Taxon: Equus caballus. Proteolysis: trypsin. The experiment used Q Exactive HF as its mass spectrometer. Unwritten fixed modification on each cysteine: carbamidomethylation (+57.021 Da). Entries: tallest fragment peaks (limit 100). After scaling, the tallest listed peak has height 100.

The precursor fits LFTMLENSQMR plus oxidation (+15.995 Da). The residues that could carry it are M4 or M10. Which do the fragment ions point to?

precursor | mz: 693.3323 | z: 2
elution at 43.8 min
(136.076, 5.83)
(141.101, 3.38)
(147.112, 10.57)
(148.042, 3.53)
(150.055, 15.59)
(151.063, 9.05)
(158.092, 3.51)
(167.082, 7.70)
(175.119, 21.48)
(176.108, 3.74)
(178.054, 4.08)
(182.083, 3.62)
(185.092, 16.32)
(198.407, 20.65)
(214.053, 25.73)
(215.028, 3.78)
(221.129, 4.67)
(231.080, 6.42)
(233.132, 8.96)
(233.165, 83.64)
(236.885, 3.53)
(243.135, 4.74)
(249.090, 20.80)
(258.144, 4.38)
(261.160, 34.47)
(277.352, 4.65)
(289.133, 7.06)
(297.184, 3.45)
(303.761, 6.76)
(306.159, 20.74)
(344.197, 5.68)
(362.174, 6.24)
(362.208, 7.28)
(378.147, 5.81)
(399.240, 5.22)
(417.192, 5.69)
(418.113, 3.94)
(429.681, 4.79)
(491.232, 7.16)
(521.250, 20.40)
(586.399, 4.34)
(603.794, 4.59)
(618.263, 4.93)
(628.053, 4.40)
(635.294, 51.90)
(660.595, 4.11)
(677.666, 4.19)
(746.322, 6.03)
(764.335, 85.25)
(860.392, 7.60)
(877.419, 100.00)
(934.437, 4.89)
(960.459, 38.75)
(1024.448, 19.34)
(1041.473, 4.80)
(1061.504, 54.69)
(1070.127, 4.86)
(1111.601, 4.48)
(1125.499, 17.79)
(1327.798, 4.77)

With the modification at M4, the peptide reads LFTM(ox)LENSQMR. Compatible with y5 at 635.294, y6 at 764.335 and y7 at 877.419: M4. Not compatible: M10.

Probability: 99%
Identified fragments: 158.092 -> y1-NH3 | 175.119 -> y1 | 231.080 -> internal TM(ox)-H2O | 233.165 -> a2 | 243.135 -> internal LE | 249.090 -> internal TM(ox) | 261.160 -> b2 | 289.133 -> y2-NH3 | 306.159 -> y2 | 344.197 -> b3-H2O | 362.174 -> internal TM(ox)L | 362.208 -> b3 | 417.192 -> y3-NH3 | 491.232 -> b4-H2O | 521.250 -> y4 | 618.263 -> y5-NH3 | 635.294 -> y5 | 746.322 -> y6-H2O | 764.335 -> y6 | 860.392 -> y7-NH3 | 877.419 -> y7 | 934.437 -> b8-H2O | 960.459 -> y8-CH4SO | 1024.448 -> y8 | 1061.504 -> y9-CH4SO | 1125.499 -> y9